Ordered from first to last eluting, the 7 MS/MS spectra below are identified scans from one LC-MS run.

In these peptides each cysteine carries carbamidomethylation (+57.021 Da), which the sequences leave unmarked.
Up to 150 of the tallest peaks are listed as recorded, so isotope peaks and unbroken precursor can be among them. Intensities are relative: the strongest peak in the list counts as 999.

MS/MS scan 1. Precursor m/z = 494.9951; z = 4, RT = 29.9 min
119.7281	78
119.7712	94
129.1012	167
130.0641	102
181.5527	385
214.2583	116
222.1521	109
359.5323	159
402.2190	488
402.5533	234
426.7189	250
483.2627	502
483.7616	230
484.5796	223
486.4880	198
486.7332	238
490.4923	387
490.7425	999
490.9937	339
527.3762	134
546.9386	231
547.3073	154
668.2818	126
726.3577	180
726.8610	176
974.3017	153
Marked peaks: {"490.74": "precursor-NH3⁴⁺", "483.26": "y7²⁺", "490.49": "precursor-H2O⁴⁺", "490.99": "precursor-NH3⁴⁺ M+1", "426.72": "y6²⁺", "483.76": "y7²⁺ M+1", "484.58": "y11³⁺", "726.36": "y11²⁺", "726.86": "y11²⁺ M+1", "547.31": "y8²⁺"}
Ranking:
1) QPNWNDEKLYQETRR [0.90]

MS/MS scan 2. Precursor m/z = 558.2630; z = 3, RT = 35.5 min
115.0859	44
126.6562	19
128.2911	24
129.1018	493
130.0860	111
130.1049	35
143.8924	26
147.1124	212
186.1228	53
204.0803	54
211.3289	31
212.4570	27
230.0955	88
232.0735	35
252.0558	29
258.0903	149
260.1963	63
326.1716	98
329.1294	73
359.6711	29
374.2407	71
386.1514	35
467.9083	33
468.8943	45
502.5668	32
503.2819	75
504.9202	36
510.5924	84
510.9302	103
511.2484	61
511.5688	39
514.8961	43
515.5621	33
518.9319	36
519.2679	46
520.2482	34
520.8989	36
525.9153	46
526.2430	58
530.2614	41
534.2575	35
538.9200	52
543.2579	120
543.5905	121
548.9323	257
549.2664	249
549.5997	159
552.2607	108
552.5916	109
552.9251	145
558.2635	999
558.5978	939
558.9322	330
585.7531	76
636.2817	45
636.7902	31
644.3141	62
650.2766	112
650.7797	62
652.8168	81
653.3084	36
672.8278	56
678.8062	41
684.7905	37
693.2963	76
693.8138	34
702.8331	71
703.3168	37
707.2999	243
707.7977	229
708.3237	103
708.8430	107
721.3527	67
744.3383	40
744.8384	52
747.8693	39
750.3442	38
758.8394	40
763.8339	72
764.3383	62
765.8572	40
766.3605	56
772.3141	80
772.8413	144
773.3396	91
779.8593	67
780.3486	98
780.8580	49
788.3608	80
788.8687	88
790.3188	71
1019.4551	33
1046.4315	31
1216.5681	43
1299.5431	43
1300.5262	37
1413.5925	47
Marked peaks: {"558.26": "precursor³⁺", "558.60": "precursor³⁺ M+1", "129.10": "y1-H2O", "558.93": "precursor³⁺ M+2", "147.11": "y1", "552.93": "precursor-H2O³⁺ M+2", "130.09": "y1-NH3", "552.59": "precursor-H2O³⁺ M+1", "552.26": "precursor-H2O³⁺", "780.35": "y14²⁺", "503.28": "y4", "374.24": "y3", "260.20": "y2", "1413.59": "b13", "1299.54": "b12", "678.81": "y12-NH3²⁺", "130.10": "y1-H2O M+1"}
Ranking:
1) IDASM(ox)DSSTVFENIK [0.90]

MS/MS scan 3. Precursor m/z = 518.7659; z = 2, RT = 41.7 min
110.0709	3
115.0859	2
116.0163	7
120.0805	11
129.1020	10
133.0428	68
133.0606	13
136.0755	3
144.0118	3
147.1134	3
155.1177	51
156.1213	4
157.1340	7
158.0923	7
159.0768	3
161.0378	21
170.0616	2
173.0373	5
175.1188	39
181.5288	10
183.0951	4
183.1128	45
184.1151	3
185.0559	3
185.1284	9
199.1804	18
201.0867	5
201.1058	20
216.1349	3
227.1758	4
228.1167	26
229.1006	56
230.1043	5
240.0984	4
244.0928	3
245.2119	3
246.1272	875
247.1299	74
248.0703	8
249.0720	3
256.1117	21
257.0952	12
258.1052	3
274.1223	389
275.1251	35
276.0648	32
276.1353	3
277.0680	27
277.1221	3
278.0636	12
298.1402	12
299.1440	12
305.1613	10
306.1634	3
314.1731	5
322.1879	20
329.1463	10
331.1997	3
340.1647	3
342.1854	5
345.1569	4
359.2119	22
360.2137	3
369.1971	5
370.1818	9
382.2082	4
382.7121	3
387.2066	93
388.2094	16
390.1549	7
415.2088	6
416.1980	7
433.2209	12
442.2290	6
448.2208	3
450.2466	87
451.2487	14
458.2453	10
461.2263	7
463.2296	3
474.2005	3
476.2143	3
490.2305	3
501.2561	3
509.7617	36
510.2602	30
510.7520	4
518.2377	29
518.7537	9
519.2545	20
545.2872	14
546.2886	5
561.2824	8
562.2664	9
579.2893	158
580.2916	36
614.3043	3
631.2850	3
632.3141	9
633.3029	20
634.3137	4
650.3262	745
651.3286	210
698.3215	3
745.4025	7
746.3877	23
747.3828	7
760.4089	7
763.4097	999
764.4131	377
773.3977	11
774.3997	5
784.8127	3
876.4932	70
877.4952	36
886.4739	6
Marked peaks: {"763.41": "y6", "246.13": "a2", "650.33": "y5", "274.12": "b2", "764.41": "y6 M+1", "651.33": "y5 M+1", "579.29": "y4", "387.21": "b3", "450.25": "y3", "247.13": "a2 M+1", "876.49": "y7", "133.04": "a1", "175.12": "y1", "580.29": "y4 M+1", "877.50": "y7 M+1", "509.76": "precursor-H2O²⁺", "275.13": "b2 M+1", "510.26": "precursor-H2O²⁺ M+1", "746.39": "y6-NH3", "359.21": "a3", "256.11": "b2-H2O", "633.30": "y5-NH3", "322.19": "y2", "199.18": "LI-CO internal", "388.21": "b3 M+1", "451.25": "y3 M+1", "433.22": "y3-NH3", "120.08": "imm F", "329.15": "AEQ internal", "458.25": "b4", "305.16": "y2-NH3", "632.31": "y5-H2O", "185.13": "IA internal", "562.27": "y4-NH3", "561.28": "y4-H2O", "745.40": "y6-H2O", "157.13": "IA-CO internal", "158.09": "y1-NH3", "442.23": "IAEQ internal", "369.20": "b3-H2O", "201.09": "AE internal", "314.17": "IAE internal", "227.18": "LI internal", "382.21": "y6²⁺", "276.14": "QF internal", "306.16": "y2-NH3 M+1", "476.21": "AEQF internal", "698.32": "b6-NH3", "382.71": "y6²⁺ M+1", "360.21": "a3 M+1"}
Ranking:
1) CLIAEQFR [0.99]

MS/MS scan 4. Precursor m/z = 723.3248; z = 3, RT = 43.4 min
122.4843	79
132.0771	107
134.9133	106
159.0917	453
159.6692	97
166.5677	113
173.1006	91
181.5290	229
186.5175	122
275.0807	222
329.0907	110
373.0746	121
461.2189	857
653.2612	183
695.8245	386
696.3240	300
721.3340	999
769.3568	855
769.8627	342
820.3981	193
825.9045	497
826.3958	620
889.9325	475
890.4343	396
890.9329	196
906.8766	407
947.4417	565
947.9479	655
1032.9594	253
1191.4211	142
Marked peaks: {"769.36": "y14²⁺", "947.95": "y18²⁺ M+1", "947.44": "y18²⁺", "825.90": "y15²⁺", "889.93": "y17²⁺", "890.43": "y17²⁺ M+1", "695.82": "y13²⁺", "769.86": "y14²⁺ M+1", "696.32": "y13²⁺ M+1", "275.08": "b2", "890.93": "y17²⁺ M+2", "373.07": "b3-NH3"}
Ranking:
1) NCDGALFGGRPCTGNSTVER [0.90]

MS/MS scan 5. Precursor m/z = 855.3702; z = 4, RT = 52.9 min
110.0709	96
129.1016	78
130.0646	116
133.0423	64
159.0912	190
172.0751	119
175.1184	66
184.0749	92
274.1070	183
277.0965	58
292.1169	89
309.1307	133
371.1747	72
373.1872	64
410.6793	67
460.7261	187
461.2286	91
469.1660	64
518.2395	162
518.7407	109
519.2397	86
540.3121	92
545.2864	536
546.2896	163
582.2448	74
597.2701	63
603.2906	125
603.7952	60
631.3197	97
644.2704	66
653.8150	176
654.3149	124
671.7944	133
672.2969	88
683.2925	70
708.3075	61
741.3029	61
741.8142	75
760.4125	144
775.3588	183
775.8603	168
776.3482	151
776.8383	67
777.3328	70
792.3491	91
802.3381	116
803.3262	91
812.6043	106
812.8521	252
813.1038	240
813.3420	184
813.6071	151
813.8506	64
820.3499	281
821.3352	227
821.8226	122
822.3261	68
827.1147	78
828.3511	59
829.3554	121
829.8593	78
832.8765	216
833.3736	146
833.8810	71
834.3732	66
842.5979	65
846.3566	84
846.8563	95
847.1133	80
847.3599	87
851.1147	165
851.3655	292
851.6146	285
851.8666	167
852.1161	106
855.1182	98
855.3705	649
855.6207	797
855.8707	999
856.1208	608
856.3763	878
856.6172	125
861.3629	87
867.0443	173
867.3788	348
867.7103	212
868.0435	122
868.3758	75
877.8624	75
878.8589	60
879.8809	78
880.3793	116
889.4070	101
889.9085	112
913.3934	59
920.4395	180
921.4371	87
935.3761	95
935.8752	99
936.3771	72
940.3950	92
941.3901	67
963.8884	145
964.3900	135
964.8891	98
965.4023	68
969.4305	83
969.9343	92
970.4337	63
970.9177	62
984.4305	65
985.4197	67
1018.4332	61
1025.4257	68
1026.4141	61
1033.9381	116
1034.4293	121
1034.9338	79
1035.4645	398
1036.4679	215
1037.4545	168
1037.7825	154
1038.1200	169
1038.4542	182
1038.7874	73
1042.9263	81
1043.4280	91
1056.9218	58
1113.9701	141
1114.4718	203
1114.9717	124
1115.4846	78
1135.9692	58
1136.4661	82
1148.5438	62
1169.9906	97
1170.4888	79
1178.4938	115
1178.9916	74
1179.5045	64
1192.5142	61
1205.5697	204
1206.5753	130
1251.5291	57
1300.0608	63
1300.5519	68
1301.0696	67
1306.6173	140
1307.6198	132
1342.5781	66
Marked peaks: {"855.87": "precursor⁴⁺ M+2", "855.62": "precursor⁴⁺ M+1", "855.37": "precursor⁴⁺", "856.12": "precursor⁴⁺ M+3", "545.29": "y4", "1035.46": "y8", "867.38": "y21³⁺ M+1", "851.37": "precursor-NH3⁴⁺ M+1", "851.61": "precursor-NH3⁴⁺ M+2", "820.35": "b7", "812.85": "y26⁴⁺ M+1", "813.10": "y26⁴⁺ M+2", "832.88": "y14²⁺", "1036.47": "y8 M+1", "867.71": "y21³⁺ M+2", "1205.57": "y10", "1114.47": "y18²⁺ M+1", "159.09": "imm W", "460.73": "y7²⁺", "775.36": "y13²⁺", "1038.45": "y25³⁺ M+3", "920.44": "y7", "653.82": "y11²⁺", "867.04": "y21³⁺", "1038.12": "y25³⁺ M+2", "775.86": "y13²⁺ M+1", "1037.45": "y25³⁺", "851.87": "precursor-NH3⁴⁺ M+3", "851.11": "precursor-NH3⁴⁺", "546.29": "y4 M+1", "518.24": "y8²⁺", "1037.78": "y25³⁺ M+1", "833.37": "y14²⁺ M+1", "963.89": "b16²⁺", "760.41": "y6", "1113.97": "y18²⁺", "1306.62": "y11", "964.39": "b16²⁺ M+1", "309.13": "b3", "1307.62": "y11 M+1", "1206.58": "y10 M+1", "603.29": "y10²⁺", "654.31": "y11²⁺ M+1", "1114.97": "y18²⁺ M+2", "868.04": "y21³⁺ M+3", "802.34": "b7-H2O", "1033.94": "y17²⁺", "889.91": "y15²⁺ M+1", "518.74": "y8²⁺ M+1", "812.60": "y26⁴⁺", "889.41": "y15²⁺", "935.88": "b15²⁺ M+1", "964.89": "b16²⁺ M+2", "110.07": "imm H", "935.38": "b15²⁺", "969.93": "y16²⁺ M+1", "461.23": "y7²⁺ M+1", "803.33": "b7-NH3", "921.44": "y7 M+1", "519.24": "y8²⁺ M+2", "969.43": "y16²⁺", "1136.47": "b19²⁺ M+1", "877.86": "b14²⁺", "582.24": "b5", "371.17": "PIC internal", "936.38": "b15²⁺ M+2", "833.88": "y14²⁺ M+2", "683.29": "b6", "1025.43": "y17-NH3²⁺", "1300.55": "y21²⁺ M+1", "410.68": "b7²⁺", "175.12": "y1", "133.04": "imm C(cam)", "373.19": "PFQ internal", "469.17": "b4", "1300.06": "y21²⁺", "970.43": "y16²⁺ M+2", "1148.54": "y9", "1192.51": "b10", "741.30": "b12²⁺", "1018.43": "y8-NH3", "603.80": "y10²⁺ M+1", "1056.92": "b17²⁺", "1135.97": "b19²⁺", "1251.53": "y20²⁺"}
Ranking:
1) NGHCITHPFQCECIDGWTGLDCSKPICR [0.99]

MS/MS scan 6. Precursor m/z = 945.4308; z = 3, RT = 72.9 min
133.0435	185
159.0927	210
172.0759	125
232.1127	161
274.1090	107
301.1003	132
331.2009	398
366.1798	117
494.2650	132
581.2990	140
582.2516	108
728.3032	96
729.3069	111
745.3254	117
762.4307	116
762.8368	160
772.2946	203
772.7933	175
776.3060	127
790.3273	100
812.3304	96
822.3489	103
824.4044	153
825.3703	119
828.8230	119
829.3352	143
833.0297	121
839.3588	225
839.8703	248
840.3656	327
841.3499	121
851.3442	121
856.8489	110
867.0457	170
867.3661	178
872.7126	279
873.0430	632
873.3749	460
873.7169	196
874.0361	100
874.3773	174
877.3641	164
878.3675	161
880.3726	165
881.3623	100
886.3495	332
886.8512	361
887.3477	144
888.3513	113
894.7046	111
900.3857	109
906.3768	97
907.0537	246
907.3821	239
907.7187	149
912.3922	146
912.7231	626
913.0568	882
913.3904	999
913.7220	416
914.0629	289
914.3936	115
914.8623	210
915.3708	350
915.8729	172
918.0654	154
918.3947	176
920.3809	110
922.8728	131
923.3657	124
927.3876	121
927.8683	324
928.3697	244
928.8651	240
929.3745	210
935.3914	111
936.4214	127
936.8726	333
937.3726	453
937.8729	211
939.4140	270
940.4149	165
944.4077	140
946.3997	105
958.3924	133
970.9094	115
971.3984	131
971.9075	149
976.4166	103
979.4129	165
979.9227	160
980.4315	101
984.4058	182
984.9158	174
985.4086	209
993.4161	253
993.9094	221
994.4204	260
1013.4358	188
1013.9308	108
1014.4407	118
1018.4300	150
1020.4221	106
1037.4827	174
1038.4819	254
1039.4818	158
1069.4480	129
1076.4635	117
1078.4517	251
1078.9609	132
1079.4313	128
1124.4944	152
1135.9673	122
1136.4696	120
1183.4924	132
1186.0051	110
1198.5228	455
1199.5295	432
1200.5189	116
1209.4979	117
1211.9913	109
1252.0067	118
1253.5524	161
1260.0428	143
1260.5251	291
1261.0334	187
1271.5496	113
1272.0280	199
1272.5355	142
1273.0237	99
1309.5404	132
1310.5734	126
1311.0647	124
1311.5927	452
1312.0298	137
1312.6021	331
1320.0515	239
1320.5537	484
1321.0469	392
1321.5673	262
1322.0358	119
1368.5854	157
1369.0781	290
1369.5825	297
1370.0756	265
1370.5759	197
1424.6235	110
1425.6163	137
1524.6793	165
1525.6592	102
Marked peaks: {"1198.52": "y10", "1311.59": "y11", "1199.53": "y10 M+1", "331.20": "y3", "1312.60": "y11 M+1", "939.41": "y8", "1038.48": "y9", "159.09": "imm W", "133.04": "imm C(cam)", "1037.48": "b8", "940.41": "y8 M+1", "1253.55": "b10", "1039.48": "y9 M+1", "824.40": "y7", "1124.49": "b9", "581.30": "y5", "1425.62": "b12 M+1", "494.27": "y4", "1310.57": "b11", "762.43": "b6", "1424.62": "b12"}
Ranking:
1) LTDRYICDSEGNVICVDGWSYPSK [0.99]

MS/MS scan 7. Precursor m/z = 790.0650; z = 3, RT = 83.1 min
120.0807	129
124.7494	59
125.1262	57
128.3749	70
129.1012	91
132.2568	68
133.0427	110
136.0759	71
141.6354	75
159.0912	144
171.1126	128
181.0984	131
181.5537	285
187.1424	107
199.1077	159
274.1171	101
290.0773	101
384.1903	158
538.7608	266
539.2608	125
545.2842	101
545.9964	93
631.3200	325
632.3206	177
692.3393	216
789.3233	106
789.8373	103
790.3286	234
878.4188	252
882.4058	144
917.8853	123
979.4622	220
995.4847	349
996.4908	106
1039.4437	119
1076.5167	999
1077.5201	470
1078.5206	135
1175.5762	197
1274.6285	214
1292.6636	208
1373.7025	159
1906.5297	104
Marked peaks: {"1076.52": "y9", "1077.52": "y9 M+1", "995.48": "b9", "538.76": "y9²⁺", "878.42": "y7", "979.46": "y8", "692.34": "y6", "1274.63": "b12-H2O", "1292.66": "b12", "1175.58": "y10", "199.11": "PT internal", "1373.70": "y12", "882.41": "b8", "159.09": "imm W", "1078.52": "y9 M+2", "181.10": "PT-H2O internal", "171.11": "IG internal", "539.26": "y9²⁺ M+1", "133.04": "imm C(cam)", "996.49": "b9 M+1", "274.12": "b2"}
Ranking:
1) ICVDGHVTLPTVPTWDIGMTR [0.90]

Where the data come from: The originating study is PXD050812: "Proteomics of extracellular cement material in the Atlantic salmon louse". The sample was obtained from Lepeophtheirus salmonis. Conditions of this sample: material: cement (egg string material); time: adult female; extract: SDS-PAGE gel band at 100 kDa. Proteins were subjected to digestion with trypsin. The mass spectrometer used was Orbitrap Eclipse, with HCD as the fragmentation method.